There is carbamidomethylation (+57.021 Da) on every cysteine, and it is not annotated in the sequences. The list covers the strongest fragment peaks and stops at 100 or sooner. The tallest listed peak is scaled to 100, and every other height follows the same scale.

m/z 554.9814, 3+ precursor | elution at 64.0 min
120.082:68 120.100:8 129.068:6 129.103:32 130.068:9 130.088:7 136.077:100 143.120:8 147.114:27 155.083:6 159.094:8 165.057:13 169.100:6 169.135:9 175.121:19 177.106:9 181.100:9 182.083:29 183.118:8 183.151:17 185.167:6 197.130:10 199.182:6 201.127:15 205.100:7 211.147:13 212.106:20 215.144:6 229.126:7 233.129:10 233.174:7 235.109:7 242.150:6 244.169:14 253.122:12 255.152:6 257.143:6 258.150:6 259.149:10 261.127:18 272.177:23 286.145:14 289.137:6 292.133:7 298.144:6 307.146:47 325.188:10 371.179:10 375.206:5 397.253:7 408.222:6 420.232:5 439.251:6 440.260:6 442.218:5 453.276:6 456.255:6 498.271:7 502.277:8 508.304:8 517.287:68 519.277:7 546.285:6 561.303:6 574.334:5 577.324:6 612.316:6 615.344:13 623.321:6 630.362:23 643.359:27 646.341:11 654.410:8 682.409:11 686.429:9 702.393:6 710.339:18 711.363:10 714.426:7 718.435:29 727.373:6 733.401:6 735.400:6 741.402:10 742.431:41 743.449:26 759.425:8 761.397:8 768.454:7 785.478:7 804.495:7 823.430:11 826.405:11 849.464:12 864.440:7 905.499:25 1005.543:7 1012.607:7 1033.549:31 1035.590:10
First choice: IFRPEVYQLPICK
Conf.: high
Mods: only the fixed ones
Molecular formula: C78H123N19O19S
Calculated mass: 1661.8963 Da
Mass error: +15.6 ppm
Cleavages seen: 8 of 12
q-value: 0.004
From protein: Protein TASOR (TASOR, Q9UK61)
Specificity: one end was not made by the enzyme
Peak labels: 120.08 -> Imm-F, 129.10 -> y1-H2O, 130.09 -> y1-NH3, 136.08 -> Imm-Y, 147.11 -> y1, 259.15 -> y4(2+), 289.14 -> y2-H2O, 307.15 -> y2, 371.18 -> int PIC, 420.23 -> y3, 502.28 -> y8-NH3(2+), 517.29 -> y4, 630.36 -> y5, 643.36 -> b5, 741.40 -> y6-NH3, 742.43 -> b6, 905.50 -> b7, 1033.55 -> b8

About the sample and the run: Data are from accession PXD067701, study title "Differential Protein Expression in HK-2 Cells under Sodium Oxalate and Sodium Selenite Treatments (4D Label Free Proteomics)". The material is from Homo sapiens. Proteins were proteolysed with trypsin. Data were collected with HCD fragmentation on Q Exactive.